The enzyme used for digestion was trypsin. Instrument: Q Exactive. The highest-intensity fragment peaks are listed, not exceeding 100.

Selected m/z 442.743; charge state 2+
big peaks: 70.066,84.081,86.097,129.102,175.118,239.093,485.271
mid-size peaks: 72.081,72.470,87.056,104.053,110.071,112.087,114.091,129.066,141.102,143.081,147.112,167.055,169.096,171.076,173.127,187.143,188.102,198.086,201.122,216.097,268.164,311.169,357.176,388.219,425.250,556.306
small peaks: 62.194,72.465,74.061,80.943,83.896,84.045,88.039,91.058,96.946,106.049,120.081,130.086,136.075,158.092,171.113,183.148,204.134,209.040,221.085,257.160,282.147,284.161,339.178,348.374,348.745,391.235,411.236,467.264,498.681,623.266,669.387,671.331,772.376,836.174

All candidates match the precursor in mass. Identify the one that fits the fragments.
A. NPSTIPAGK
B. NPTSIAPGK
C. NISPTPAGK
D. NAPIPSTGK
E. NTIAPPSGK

E, namely NTIAPPSGK.

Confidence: high, 99%
Matched peaks:
- immonium L/I, 86.097
- y5, 485.271
- immonium P, 70.066
- immonium K-17, 84.081
- y1-18, 129.102
- a2, 188.102
- b2, 216.097
- y6, 556.306
- y1, 147.112
- b2-18, 198.086
- y4, 388.219
- b3-18, 311.169
- a1, 87.056
- immonium T, 74.061
- y2, 204.134
- y5-18, 467.264
- y7, 669.387
- y1-17, 130.086